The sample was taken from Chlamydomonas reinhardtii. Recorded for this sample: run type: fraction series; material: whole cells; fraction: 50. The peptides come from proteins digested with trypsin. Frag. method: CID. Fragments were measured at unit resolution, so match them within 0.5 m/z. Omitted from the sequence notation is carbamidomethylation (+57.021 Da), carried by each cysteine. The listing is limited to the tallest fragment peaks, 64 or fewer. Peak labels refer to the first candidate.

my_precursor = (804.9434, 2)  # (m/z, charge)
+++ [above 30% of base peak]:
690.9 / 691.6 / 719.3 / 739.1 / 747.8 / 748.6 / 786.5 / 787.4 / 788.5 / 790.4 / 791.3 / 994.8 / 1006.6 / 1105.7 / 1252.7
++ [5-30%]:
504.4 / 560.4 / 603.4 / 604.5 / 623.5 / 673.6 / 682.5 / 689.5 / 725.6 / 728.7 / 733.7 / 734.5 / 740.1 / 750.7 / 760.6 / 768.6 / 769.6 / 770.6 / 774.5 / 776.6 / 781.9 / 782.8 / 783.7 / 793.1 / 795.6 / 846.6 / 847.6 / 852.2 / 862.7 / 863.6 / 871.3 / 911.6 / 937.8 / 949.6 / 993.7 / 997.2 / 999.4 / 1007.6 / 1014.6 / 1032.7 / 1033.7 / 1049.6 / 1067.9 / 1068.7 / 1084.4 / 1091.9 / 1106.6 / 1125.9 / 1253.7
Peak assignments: 560.4 y4, 949.6 y7, 1006.6 y8, 1105.7 y9, 1252.7 y10, 690.9 y11^2, 747.8 y12^2, 504.4 b4, 603.4 b5, 1049.6 b9, 1007.6 y8 isotope, 1106.6 y9 isotope, 1253.7 y10 isotope
Leading candidate: DLKFVGFELWQVK [99%]
PTMs: none | Molecular formula: C79H117N17O19 | Matched intensity: 32% | Bond coverage: 7 of 12 | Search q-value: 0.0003 | From protein: Calreticulin (Q9STD3) | Residues: 314-326 | Organism: Chlamydomonas reinhardtii | Measured neutral mass: 1607.872 Da | Order not fixed by the main ion series: F7-L9, W10-K13